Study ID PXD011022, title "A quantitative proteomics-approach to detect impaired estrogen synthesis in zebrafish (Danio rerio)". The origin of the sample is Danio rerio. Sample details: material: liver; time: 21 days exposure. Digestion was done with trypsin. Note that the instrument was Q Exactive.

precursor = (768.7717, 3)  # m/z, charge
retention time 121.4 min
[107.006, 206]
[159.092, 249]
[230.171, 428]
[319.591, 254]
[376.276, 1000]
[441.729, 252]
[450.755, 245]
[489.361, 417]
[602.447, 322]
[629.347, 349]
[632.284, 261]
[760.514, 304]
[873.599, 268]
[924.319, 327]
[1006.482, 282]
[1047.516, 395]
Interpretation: [TMT6plex]-GENVSTTEVEGVLSALLK[TMT6plex]
Confidence: strong
Modifications: a TMT 6/10/11-plex tag on the N-terminus and a TMT 6/10/11-plex tag on K18
Chemical formula: C95[13C]8H176N22[15N]2O34
Source protein: long-chain-fatty-acid--CoA ligase (slc27a1b, Q08BF2)
Labelled peaks: y1 376.276, y2 489.361, y3 602.447, y5 760.514, y6 873.599, b4 629.347, b8 1047.516, whole tag 230.171